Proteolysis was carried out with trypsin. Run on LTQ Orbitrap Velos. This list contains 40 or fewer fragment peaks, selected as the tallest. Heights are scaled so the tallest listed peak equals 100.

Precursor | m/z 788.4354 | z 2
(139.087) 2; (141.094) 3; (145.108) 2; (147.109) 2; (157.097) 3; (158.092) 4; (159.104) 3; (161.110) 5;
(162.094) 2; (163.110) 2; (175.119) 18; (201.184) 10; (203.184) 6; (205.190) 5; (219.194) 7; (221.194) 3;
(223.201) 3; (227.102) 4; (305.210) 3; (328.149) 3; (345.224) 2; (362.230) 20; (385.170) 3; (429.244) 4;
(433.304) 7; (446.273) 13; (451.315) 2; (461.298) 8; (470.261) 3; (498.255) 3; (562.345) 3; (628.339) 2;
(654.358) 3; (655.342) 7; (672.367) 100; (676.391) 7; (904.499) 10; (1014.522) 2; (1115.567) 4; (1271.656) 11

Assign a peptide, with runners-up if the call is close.
[iTRAQ8plex]-GVTNIDPETGLR - firm, 99%

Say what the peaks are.
175.12	y1 +R
345.22	y3 +GL
446.27	y4 +T
672.37	y6 +PE
1014.52	y9 +NID
1115.57	y10 +T
362.23	b1 +[iTRAQ8plex]-G
461.30	b2 +V
562.35	b3 +T
676.39	b4 +N
904.50	b6 +ID
158.09	y1-NH3
429.24	y4-NH3
654.36	y6-H2O
655.34	y6-NH3
1271.66	b10-NH3
433.30	a2
227.10	int PE
328.15	int PET
385.17	int PETG
498.26	int PETGL
305.21	whole tag

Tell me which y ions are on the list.
y1, y3, y4, y6, y9 and y10.